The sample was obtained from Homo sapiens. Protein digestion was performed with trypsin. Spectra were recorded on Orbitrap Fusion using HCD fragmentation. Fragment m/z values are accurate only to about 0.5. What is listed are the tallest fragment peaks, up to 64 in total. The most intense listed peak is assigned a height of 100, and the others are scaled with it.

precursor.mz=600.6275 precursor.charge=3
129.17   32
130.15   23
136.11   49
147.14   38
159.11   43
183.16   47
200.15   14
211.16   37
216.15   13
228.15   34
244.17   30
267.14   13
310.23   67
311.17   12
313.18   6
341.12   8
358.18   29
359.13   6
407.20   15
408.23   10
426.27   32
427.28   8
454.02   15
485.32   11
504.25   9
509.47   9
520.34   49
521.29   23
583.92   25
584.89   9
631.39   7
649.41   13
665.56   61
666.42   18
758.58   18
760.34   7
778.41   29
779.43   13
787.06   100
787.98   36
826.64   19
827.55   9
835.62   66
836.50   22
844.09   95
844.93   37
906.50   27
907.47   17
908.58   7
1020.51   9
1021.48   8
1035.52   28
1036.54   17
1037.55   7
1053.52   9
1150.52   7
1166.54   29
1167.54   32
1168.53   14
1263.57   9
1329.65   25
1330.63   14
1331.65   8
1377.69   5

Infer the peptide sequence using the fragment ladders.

Precursor at m/z 600.6275 and 3+, hence neutral mass 1798.861 Da.

y series read C-terminus first; origin at water plus a proton (19.018):
y1 147.14: +128.12 = K/Q
y2 310.23: +163.09 = Y
y4 520.34: +210.11 = a gap (could be L/I + P, in either order)
y5 649.41: +129.07 = E
y6 778.41: +129.00 = E
y7 906.50: +128.09 = K/Q
y8 1035.52: +129.02 = E
y9 1166.54: +131.02 = M
y10 1329.65: +163.11 = Y
Spacing between the final y ion and MH+: 470.22 = an unresolved gap

b ladder (N-terminus first), start = proton (1.007):
b2 228.15: +227.14 = a gap (could be A + R, or K/Q + V, or L/I + N, in either order)
b 1377.69: +1149.54 = an unresolved gap
Step from the last b ion to MH+ less water: 404.17 = an unresolved gap

Between the cleavages of b 228.15 and y 1329.65, by the precursor mass: 243.08 = a gap (could be D + K/Q, or E + N, or G + W, or R + S, in either order)
Between the cleavages of b 1377.69 and y 520.34, by the precursor mass: 97.15 = P
Between the cleavages of b 1377.69 and y 310.23, by the precursor mass: 112.96 = L/I

What the steps support is [227.14][243.08]YME(K/Q)EEPLY(K/Q); they leave the rest open. L is written for L/I.

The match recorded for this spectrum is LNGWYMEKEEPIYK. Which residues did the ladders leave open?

LN accounts for the 227.14 gap (calc. 227.127).
GW accounts for the 243.08 gap (calc. 243.101).
Total: 1798.860 Da calculated, 1798.861 Da from the precursor.

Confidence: 99%
Fragment matches: 129.17 -> y1-H2O+, 136.11 -> immonium Y, 147.14 -> y1+, 159.11 -> immonium W, 200.15 -> a2+, 211.16 -> b2-NH3+, 228.15 -> b2+, 267.14 -> b3-H2O+, 310.23 -> y2+, 454.02 -> y7++, 509.47 -> y8-H2O++, 520.34 -> y4+, 521.29 -> y4+ isotope, 583.92 -> y9++, 631.39 -> y5-H2O+, 649.41 -> y5+, 665.56 -> y10++, 758.58 -> y11++, 760.34 -> y6-H2O+, 778.41 -> y6+, 779.43 -> y6+ isotope, 787.06 -> y12++, 844.09 -> y13++, 906.50 -> y7+, 907.47 -> y7+ isotope, 1035.52 -> y8+, 1036.54 -> y8+ isotope, 1166.54 -> y9+, 1263.57 -> b10-NH3+, 1329.65 -> y10+, 1330.63 -> y10+ isotope, 1377.69 -> b11+